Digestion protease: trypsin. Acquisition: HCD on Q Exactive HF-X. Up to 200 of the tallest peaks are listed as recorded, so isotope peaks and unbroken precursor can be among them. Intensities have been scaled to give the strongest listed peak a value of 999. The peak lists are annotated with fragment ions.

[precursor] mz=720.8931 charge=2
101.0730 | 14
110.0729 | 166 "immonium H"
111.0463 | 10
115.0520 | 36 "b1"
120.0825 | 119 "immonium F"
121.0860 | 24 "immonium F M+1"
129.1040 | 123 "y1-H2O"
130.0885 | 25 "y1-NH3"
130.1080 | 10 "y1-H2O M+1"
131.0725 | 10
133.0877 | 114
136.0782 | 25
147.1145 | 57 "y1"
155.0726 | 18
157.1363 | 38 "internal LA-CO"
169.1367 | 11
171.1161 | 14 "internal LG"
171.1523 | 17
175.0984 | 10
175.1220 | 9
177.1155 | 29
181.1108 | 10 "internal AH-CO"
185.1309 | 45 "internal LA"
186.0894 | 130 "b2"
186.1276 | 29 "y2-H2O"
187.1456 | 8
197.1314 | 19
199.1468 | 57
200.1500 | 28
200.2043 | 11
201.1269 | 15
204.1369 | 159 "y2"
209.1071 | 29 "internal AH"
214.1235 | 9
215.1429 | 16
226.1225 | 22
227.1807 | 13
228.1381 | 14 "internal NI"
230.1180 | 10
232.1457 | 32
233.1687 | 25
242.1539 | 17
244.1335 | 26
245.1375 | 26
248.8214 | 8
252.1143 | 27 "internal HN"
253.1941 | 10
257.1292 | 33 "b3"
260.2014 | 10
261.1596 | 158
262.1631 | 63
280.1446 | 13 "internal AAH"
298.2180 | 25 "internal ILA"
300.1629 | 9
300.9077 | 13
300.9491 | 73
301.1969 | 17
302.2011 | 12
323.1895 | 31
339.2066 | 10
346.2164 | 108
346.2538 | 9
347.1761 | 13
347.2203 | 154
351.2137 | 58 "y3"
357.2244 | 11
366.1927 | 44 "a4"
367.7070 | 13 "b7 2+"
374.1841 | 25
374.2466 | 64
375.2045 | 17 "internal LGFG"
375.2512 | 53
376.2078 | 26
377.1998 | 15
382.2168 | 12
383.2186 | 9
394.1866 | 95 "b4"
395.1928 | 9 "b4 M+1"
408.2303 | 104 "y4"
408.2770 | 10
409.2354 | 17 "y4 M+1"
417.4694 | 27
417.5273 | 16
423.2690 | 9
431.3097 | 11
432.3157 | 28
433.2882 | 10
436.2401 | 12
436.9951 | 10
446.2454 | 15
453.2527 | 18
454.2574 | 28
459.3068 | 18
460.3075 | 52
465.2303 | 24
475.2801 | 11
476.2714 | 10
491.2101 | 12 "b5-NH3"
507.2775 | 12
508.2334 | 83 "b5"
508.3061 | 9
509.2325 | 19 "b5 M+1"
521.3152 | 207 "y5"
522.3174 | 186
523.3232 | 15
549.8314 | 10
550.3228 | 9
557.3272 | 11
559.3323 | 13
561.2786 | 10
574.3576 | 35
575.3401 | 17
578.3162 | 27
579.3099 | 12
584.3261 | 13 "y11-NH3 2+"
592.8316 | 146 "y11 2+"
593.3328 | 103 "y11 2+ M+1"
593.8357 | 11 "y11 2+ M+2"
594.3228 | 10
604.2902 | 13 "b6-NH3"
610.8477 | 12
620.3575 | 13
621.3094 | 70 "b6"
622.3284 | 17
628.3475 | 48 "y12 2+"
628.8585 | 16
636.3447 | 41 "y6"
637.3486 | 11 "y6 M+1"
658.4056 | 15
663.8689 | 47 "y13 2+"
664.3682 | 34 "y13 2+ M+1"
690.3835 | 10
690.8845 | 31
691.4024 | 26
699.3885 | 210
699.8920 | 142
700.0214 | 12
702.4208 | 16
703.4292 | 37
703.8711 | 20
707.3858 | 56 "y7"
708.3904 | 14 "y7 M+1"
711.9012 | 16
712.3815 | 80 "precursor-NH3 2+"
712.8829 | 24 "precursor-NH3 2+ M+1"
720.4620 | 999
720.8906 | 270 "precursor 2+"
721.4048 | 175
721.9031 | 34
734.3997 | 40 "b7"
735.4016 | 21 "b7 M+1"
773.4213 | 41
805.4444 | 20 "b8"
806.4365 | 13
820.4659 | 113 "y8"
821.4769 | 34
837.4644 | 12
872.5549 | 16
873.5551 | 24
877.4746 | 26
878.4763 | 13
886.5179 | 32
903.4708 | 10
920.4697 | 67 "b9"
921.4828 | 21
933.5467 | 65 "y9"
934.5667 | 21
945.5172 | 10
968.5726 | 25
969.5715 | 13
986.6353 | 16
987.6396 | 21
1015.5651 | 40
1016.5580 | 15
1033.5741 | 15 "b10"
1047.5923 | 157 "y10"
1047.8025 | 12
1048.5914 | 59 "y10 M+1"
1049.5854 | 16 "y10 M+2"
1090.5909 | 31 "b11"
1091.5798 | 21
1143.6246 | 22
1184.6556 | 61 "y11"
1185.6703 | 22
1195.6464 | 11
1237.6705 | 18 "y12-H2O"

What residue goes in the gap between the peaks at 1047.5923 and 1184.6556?
Measured gap 137.0633 versus residue mass 137.0589: a match to histidine (H).

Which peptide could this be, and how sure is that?
[+43.0058]-AAAHNILADLGFGK, probability 90%

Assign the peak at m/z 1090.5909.
m/z 1090.5909 is b11: the first 11 residues (AAAHNILADLG), charge 1+.

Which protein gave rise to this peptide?
NADH:ubiquinone reductase (non-electrogenic) (C122C_0225, A0A9Q3SWG9, Leuconostoc gasicomitatum), residues 333 to 346.

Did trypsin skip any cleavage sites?
Missed cleavages: none.